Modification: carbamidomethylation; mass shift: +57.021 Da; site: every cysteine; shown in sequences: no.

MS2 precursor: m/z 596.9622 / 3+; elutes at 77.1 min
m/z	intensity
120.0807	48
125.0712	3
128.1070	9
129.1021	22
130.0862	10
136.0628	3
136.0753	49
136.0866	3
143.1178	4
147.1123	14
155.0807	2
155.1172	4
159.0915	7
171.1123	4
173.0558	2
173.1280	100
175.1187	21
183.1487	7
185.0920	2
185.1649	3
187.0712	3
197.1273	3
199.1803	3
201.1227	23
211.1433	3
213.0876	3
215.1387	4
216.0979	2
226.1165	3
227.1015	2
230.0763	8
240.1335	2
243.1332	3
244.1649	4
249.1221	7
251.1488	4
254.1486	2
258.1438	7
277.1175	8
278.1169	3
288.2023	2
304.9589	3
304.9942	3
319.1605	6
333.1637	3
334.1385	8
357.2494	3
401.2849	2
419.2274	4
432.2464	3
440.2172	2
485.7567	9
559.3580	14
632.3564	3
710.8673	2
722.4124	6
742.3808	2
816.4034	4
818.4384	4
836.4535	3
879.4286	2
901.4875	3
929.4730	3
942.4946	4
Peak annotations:
y1 +R 175.12
y2 +L 288.20
y3 +L 401.28
y5 +GT 559.36
y6 +Y 722.41
y7 +N 836.45
b2 +FE 277.12
b3 +G 334.14
y7-18 818.44
a2 249.12
immonium F 120.08
immonium Y 136.08
Peptide: FEGIVEDYNYGTLLR (99%)
PTMs: none | Molecular formula: C82H121N19O26 | Theoretical neutral mass: 1787.8730 Da | Precursor error: -4.6 ppm | Matched intensity: 34% | Protein match: Protein PBDC1 (Pbdc1, Q9D0B6) | Order not shown by the fragments: F1-E2, I4-Y8, G11-T12
Apparently also in the isolation window: DGGFWTVIDGK/2 at m/z 597.79, with y1 147.11, b2 173.06, b3 230.08, y3 319.16, y4 432.25, y6 632.36

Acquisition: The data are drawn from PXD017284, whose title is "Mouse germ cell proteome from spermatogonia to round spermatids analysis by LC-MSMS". The sample was sourced from Mus musculus. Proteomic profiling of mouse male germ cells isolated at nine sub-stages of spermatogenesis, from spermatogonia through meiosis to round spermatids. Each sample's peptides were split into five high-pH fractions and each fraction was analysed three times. Conditions of this sample: material: male germ cells; fraction: fraction 2. Protease used: trypsin. The mass spectrometer used was Q Exactive HF, with HCD as the fragmentation method.